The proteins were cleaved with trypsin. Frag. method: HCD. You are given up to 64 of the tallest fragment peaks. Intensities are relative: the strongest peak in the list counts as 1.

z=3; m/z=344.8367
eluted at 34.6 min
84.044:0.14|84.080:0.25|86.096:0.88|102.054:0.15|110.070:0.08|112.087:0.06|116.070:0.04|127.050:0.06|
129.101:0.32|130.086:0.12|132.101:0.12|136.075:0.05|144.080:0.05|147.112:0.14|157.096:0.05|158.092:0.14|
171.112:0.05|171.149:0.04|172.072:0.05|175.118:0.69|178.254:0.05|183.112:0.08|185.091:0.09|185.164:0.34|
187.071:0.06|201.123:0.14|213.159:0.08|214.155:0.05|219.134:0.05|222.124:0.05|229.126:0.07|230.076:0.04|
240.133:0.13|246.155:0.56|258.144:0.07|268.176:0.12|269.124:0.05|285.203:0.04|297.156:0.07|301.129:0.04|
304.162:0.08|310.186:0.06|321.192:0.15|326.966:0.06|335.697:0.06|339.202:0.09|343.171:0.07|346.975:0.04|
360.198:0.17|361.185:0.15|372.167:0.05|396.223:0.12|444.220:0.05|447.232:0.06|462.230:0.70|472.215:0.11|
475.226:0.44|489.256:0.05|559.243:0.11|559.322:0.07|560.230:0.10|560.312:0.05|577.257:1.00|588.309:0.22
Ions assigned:
- y1, 175.118
- y2, 246.155
- imm(K-NH3), 84.080
- a1, 102.054
- y3, 361.185
- y1-NH3, 158.092
- imm(E-H2O), 84.044
- b2-H2O, 240.133
- b4-H2O, 396.223
- y4-H2O, 472.215
- b3-H2O, 339.202
- y3-H2O, 343.171
- y2-NH3, 229.126
- b2, 258.144
- imm(R-NH3), 112.087
- y5-H2O++, 301.129
Proposed sequence: EKVGEEDAR
Certainty: 95%
Molecular formula: C41H69N13O18 | Theoretical neutral mass: 1031.4884 Da | Precursor error: -0.1 ppm | Bond coverage: 4 of 8 | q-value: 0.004 | Precursor neutral mass: 1031.488 Da | Residues the ladder does not order: E1-K2, V3-E6